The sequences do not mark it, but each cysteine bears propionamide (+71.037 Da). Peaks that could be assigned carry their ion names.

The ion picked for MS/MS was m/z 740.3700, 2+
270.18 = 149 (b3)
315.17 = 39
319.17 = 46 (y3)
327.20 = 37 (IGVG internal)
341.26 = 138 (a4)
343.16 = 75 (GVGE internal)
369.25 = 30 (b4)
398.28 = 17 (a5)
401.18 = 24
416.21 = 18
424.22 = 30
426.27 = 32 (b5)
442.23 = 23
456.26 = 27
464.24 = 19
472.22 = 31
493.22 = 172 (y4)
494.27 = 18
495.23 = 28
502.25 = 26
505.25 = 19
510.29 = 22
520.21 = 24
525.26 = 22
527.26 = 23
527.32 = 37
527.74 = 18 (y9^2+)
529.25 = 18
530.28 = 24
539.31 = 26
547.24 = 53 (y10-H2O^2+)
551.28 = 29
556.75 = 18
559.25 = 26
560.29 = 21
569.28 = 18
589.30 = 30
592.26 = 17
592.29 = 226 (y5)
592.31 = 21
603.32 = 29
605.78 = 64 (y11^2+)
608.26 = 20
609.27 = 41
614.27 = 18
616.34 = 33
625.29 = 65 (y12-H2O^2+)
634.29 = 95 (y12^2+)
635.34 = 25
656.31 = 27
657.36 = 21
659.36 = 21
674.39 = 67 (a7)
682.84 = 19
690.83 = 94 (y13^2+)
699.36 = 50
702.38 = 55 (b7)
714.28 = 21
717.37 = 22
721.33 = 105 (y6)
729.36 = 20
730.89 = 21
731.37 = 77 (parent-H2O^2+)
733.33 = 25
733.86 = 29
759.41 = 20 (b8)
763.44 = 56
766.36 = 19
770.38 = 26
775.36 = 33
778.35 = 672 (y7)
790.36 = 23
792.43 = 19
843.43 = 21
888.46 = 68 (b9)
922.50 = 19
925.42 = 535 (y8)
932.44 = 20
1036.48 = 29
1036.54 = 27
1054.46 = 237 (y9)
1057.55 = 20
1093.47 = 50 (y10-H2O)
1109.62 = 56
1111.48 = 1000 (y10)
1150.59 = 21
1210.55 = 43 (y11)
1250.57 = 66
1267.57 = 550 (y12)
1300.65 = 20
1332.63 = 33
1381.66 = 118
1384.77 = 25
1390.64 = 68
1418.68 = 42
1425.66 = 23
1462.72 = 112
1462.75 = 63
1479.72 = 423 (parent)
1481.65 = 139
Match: VIGVGEFGEVCSGR
Match probability: 0.99
Mods: only the fixed ones | Formula: C63H102N18O21S | Calculated monoisotopic mass: 1478.7188 Da | Intensity explained: 70% | Bonds covered: 11 of 13 | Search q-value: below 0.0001 | Organism: Homo sapiens

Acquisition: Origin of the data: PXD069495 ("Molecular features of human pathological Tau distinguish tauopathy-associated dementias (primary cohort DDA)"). Origin (species): Homo sapiens. Experimental condition: material: cerebral cortex; clinical group: chronic traumatic encephalopathy; extract: sarkosyl-insoluble fraction. enzyme=trypsin. The spectra were recorded on timsTOF Pro.